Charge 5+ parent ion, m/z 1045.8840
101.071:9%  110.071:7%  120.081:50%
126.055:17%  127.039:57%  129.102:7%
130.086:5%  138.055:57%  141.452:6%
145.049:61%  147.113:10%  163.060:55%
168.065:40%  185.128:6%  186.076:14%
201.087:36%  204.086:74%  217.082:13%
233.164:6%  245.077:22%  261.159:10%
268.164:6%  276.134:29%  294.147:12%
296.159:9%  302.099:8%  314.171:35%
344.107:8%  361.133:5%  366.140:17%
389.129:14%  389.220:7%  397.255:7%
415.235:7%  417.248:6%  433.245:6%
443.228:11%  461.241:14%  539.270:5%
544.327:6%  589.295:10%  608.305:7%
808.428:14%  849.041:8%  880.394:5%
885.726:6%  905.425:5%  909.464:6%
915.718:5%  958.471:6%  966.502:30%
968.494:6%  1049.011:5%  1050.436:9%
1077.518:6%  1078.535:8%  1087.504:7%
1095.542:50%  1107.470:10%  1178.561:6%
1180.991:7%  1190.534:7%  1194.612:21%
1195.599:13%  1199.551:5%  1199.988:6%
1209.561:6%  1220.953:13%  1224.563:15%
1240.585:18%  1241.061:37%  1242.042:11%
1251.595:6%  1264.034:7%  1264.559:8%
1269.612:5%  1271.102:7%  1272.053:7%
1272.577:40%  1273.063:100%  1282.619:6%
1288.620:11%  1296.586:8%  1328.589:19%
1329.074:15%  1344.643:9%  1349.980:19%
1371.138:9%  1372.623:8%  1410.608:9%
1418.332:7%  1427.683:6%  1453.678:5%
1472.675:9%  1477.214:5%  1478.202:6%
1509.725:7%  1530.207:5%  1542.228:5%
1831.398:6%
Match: not identified

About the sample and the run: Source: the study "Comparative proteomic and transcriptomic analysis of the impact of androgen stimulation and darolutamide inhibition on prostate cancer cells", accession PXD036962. Sample organism: Homo sapiens. The sample: strain: VCaP; material: prostate cancer cell line. Digestion was done with trypsin. MS2 spectra: HCD, acquired on Q Exactive Plus.